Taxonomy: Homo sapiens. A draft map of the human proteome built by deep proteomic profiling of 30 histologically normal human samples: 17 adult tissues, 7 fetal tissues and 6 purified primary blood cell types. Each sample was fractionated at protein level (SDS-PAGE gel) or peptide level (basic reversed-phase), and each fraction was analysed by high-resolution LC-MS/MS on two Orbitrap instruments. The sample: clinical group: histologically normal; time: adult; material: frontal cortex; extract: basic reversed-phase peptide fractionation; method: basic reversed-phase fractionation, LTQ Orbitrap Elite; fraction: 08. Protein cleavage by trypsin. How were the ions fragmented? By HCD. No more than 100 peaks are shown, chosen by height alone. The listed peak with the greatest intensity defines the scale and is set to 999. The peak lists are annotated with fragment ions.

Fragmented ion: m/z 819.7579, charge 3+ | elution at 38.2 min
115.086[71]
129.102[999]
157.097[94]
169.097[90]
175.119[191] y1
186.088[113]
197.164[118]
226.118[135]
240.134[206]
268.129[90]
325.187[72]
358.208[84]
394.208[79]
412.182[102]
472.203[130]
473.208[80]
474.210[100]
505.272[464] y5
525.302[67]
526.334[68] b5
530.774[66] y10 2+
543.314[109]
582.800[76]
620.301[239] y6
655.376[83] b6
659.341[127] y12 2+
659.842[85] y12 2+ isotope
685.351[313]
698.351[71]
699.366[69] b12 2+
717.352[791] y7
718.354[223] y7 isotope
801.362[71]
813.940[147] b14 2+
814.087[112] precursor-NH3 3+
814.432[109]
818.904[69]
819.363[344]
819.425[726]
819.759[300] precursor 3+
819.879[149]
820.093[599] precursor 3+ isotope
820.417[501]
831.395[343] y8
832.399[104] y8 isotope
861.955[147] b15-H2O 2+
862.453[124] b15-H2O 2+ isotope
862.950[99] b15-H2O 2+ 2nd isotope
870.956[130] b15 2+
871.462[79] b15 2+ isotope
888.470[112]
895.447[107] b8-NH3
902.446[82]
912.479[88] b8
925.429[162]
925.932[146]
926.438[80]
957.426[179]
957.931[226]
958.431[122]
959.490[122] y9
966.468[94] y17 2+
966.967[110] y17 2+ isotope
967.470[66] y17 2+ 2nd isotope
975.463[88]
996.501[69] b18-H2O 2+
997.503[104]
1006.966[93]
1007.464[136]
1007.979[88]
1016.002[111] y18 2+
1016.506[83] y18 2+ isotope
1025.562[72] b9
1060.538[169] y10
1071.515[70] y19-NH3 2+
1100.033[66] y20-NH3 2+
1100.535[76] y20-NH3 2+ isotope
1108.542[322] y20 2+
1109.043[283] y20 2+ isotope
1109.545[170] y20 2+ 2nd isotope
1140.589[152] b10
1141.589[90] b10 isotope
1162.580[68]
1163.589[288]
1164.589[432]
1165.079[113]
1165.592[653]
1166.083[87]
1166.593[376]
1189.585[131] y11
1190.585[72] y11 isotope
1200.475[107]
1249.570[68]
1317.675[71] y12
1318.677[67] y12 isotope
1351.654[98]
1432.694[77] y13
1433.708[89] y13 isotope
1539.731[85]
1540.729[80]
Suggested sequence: KIGQVEEQIDKETKNPN(+0.98)GVSSR
Probability correct: 99%
Formula: C102H173N31O39
Calculated monoisotopic mass: 2456.2507 Da
Measured neutral mass: 2456.252 Da
Order taken from the database: K1-I2, G3-Q4, E7-Q8, G18-S21